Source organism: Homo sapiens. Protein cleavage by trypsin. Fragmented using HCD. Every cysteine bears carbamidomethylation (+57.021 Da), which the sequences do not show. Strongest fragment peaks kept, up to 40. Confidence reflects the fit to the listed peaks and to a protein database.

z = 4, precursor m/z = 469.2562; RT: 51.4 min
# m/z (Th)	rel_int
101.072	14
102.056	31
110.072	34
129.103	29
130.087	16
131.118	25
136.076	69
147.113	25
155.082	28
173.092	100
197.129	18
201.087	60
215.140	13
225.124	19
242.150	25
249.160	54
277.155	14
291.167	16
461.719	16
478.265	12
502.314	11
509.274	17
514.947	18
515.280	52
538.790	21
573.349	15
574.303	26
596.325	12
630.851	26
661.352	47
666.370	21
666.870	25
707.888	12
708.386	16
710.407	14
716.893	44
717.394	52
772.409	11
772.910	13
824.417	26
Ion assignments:
  173.092 a2
  201.087 b2
  717.394 y13 2+ M+1
  716.893 y13 2+
  110.072 imm(H)
  102.056 imm(E)
  129.103 y1-H2O
  574.303 y10 2+
  630.851 y11 2+
  242.150 int(LQ)
  147.113 y1
  666.870 y12 2+ M+1
  666.370 y12 2+
  538.790 y9 2+
  130.087 y1-NH3
  708.386 y13-NH3 2+
  573.349 y5
  101.072 imm(Q)
  710.407 y6
  772.910 y14-NH3 2+ M+1
  707.888 y13-H2O 2+
  478.265 y13 3+
  502.314 y4
  772.409 y14-NH3 2+
Candidate peptides: {"AELQTALAHTQHAARQK": 0.99}
Elemental formula: C79H132N28O25
Share of listed intensity explained: 60%
Source protein: Golgin subfamily A member 2 (GOLGA2, Q08379)
Measured neutral mass: 1872.996 Da
Order not shown by the fragments: A1-E2, L3-Q4, H9-Q11, A14-Q16